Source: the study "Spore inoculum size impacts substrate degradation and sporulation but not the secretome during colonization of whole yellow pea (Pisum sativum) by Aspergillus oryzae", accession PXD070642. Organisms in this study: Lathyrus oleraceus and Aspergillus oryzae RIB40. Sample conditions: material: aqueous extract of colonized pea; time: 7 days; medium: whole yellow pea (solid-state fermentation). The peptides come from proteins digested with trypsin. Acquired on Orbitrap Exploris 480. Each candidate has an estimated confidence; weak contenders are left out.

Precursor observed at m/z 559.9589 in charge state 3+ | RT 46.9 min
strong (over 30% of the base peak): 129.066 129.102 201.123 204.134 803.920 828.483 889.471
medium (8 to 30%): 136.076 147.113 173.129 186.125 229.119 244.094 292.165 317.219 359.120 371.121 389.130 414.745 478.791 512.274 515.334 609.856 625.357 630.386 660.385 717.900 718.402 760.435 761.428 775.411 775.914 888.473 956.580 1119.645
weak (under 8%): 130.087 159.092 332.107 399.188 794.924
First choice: AGDDTVYKPTAELLGK
ID confidence: very high
Modifications: none | Calculated mass: 1676.8621 Da | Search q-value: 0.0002 | Organism: Aspergillus oryzae | Precursor neutral mass: 1676.855 Da
Matched peaks: b2 (129.066); y1-H2O (129.102); y1-NH3 (130.087); imm. Y (136.076); y1 (147.113); int(TV-CO) (173.129); y2-H2O (186.125); int(TV) (201.123); y2 (204.134); b3 (244.094); int(YK) (292.165); y3 (317.219); int(DDT) (332.107); b4 (359.120); int(GDDT) (389.130); int(PTAE) (399.188); y8^2 (414.745); y9^2 (478.791); int(PTAEL) (512.274); y11^2 (609.856); int(PTAELL) (625.357); y6 (630.386); y12^2 (660.385); y13^2 (717.900); y13^2+i (718.402); y14^2 (775.411); y14^2+i (775.914); y15-H2O^2 (794.924); y15^2 (803.920); y8 (828.483); y9 (956.580); y10 (1119.645)